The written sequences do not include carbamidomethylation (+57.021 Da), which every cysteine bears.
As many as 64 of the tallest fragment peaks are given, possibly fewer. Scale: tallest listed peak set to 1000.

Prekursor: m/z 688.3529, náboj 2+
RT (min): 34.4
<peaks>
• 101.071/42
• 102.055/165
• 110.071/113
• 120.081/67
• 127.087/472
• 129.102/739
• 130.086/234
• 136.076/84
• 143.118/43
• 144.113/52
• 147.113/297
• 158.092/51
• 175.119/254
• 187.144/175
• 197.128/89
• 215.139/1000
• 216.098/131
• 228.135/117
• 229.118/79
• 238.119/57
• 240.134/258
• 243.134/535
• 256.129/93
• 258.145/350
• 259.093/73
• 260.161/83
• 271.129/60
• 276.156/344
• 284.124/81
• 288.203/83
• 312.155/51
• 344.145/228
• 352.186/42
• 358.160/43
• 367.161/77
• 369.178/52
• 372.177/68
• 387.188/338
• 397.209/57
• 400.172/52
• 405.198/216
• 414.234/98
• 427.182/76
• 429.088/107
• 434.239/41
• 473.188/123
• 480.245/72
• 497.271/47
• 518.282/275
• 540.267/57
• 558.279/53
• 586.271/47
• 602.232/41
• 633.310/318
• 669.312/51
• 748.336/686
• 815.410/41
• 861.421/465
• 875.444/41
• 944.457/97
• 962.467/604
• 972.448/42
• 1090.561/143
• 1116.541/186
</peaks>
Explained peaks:
y1	147.113
y2	276.156
y3	405.198
y4	518.282
y5	633.310
y6	748.336
y7	861.421
y8	962.467
y9	1090.561
b3	414.234
y1-17	130.086
y3-18	387.188
y8-18	944.457
b3-17	397.209
b4-18	497.271
a1	129.102
a2	258.145
int. TI-28	187.144
int. TI-18	197.128
int. TI	215.139
int. ID	229.118
int. LE	243.134
int. EE	259.093
int. IDD	344.145
int. DLE	358.160
int. LEE	372.177
int. DDLE	473.188
immonium E	102.055
Shortlist:
* [Carbamyl]-LEKTIDDLEEK: good
Modifications: carbamylation on the N-terminus
Molecular formula: C58H98N14O24
Precursor mass error: +2.5 ppm
Species: Homo sapiens

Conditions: Species: Homo sapiens. Recorded for this sample: clinical group: histologically normal; time: adult; material: platelets; extract: SDS-PAGE gel protein fractionation; method: gel fractionation, LTQ Orbitrap Velos; fraction: 17. The sample was digested using trypsin. Fragmentation type: HCD.